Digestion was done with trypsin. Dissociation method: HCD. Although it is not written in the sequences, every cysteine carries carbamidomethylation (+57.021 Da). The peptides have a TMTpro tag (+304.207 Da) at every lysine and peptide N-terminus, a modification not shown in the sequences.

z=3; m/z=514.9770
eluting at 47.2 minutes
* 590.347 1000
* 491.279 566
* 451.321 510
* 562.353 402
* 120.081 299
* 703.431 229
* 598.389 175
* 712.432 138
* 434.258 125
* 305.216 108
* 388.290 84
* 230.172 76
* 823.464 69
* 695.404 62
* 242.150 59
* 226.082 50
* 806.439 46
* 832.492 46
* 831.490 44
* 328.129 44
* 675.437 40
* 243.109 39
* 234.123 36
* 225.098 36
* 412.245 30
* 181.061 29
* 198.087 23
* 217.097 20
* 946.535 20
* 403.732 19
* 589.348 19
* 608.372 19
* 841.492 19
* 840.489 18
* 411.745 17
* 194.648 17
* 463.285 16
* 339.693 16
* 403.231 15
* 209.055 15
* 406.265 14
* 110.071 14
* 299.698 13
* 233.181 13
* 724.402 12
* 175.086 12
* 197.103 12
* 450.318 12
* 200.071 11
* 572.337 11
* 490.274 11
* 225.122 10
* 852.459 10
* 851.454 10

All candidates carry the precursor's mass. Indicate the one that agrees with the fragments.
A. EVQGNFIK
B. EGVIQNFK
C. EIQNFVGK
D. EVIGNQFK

EGVIQNFK, choice B.

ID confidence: high, 99%
Assignments:
y1 451.321
y2 598.389
y2++ 299.698
y3 712.432
y4 840.489
b1 434.258
b2 491.279
b3 590.347
b4 703.431
b5 831.490
y3-NH3 695.404
y4-NH3 823.464
b3-H2O 572.337
a1 406.265
a2 463.285
a3 562.353
a4 675.437
int. IQ 242.150
int. QN 243.109
imm F 120.081
intact tag 305.216
b5 M+1 832.492
y4 M+1 841.492